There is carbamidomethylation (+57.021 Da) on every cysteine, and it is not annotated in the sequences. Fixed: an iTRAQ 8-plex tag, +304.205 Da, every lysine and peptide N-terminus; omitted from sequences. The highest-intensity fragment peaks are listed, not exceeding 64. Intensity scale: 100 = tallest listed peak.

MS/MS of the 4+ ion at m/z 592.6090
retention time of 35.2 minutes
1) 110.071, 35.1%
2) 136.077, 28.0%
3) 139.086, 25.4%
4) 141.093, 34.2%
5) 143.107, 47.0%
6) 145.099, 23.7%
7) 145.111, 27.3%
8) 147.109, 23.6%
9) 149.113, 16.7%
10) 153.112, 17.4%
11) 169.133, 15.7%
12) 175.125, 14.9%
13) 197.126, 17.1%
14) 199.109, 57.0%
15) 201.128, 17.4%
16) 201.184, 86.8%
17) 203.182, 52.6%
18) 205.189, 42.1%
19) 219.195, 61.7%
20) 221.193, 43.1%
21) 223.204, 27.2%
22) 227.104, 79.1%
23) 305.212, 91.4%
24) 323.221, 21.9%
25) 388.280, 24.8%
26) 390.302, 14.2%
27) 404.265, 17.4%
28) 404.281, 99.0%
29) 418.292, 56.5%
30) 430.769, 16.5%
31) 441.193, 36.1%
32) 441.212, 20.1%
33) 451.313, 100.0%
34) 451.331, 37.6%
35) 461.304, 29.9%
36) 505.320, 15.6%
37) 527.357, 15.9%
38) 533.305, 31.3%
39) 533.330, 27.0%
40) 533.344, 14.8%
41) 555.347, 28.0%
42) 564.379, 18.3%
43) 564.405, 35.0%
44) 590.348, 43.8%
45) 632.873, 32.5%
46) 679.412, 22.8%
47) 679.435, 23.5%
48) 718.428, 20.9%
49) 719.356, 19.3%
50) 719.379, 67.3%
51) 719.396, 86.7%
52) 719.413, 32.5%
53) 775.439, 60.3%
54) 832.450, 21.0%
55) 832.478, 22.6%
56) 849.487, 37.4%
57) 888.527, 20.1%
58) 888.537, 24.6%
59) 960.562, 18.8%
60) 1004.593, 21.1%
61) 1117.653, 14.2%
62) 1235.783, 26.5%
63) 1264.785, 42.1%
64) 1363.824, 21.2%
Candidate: VEGEIKVPEVDIK
Estimated confidence: high, 95%
Close rivals: VEGEIKVPDVELK [very low, 5%]
Another sequence also explains some of the peaks.
Elemental formula: C86[13C]21H183N24[15N]3O31
Theoretical neutral mass: 2366.4189 Da
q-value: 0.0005
Protein: AHNAK nucleoprotein (AHNAK, A0ABI8ARF9)
Protein positions: 3026-3038
Protein's organism: Felis catus
Precursor neutral mass: 2366.407 Da
Labelled peaks, assuming the first: {"y1": 451.31, "y2": 564.41, "y3": 679.44, "y6": 1004.59, "b1": 404.28, "b2": 533.33, "b3": 590.35, "b4": 719.38, "b5": 832.48, "b6": 1264.79, "b7": 1363.82, "a2": 505.32, "whole tag": 305.21}

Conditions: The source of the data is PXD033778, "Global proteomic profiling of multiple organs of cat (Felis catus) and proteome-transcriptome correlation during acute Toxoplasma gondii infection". Sample species: Felis catus. Experimental condition: time: 7 days post-infection. The peptides come from proteins digested with trypsin. Recorded on TripleTOF 5600.